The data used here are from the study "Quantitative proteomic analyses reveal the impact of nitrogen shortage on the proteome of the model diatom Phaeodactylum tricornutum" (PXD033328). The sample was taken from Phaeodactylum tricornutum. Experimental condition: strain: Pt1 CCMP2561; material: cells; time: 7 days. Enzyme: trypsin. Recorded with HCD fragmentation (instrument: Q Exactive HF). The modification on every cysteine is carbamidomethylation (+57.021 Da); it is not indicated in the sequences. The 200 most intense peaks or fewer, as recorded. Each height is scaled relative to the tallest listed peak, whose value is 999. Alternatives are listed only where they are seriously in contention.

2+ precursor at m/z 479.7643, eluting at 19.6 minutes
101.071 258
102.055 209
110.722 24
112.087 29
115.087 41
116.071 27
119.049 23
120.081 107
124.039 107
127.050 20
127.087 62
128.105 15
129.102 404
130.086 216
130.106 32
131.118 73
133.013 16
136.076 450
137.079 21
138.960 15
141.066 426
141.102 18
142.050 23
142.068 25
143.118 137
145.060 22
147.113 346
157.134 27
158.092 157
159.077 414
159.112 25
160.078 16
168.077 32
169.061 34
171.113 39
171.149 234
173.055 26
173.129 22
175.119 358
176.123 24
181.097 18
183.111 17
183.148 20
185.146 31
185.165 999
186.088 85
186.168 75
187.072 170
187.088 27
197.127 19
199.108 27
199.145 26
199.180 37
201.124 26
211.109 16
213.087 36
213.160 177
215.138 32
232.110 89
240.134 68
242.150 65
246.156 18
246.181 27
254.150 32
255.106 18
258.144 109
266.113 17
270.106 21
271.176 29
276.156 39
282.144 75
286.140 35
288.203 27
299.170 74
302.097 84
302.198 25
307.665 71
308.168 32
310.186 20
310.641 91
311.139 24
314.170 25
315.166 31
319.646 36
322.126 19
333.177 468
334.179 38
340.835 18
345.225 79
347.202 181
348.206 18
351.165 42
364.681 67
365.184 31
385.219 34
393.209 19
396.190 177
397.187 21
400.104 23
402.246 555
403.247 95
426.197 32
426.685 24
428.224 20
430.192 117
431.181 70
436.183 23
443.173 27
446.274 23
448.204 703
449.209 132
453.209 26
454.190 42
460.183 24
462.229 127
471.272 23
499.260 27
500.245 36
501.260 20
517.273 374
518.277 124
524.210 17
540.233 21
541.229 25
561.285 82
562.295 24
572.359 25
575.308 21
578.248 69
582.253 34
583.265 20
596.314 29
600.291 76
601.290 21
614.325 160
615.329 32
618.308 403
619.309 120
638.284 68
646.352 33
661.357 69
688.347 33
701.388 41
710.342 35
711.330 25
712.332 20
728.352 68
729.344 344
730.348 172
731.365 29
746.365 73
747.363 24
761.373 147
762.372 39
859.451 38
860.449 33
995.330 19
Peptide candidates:
#1 VLQGLN[Deamidated]GEK - 99%
Mods: deamidation on N6 | Chemical formula: C41H71N11O15 | Monoisotopic mass: 957.5131 Da | Precursor error: +1.0 ppm | Intensity explained: 44% | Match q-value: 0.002 | Taxon: Phaeodactylum tricornutum | Observed mass: 957.514 Da
Marked peaks:
101.071,Imm-Q
102.055,Imm-E
129.102,y1-H2O
130.086,y1-NH3
130.106,y1-H2O M+1
147.113,y1
185.165,a2
186.168,a2 M+1
213.160,b2
258.144,y2-H2O
276.156,y2
286.140,internal GLN[Deamidated]
299.170,internal LQG
302.097,internal N[Deamidated]GE
315.166,y3-H2O
333.177,y3
334.179,y3 M+1
364.681,y7-H2O 2+
365.184,y7-H2O 2+ M+1
430.192,y4-H2O
431.181,y4-NH3
448.204,y4
449.209,y4 M+1
561.285,y5
618.308,y6
619.309,y6 M+1
728.352,y7-H2O
729.344,y7-NH3
730.348,y7-NH3 M+1
746.365,y7
747.363,y7 M+1
859.451,y8
860.449,y8 M+1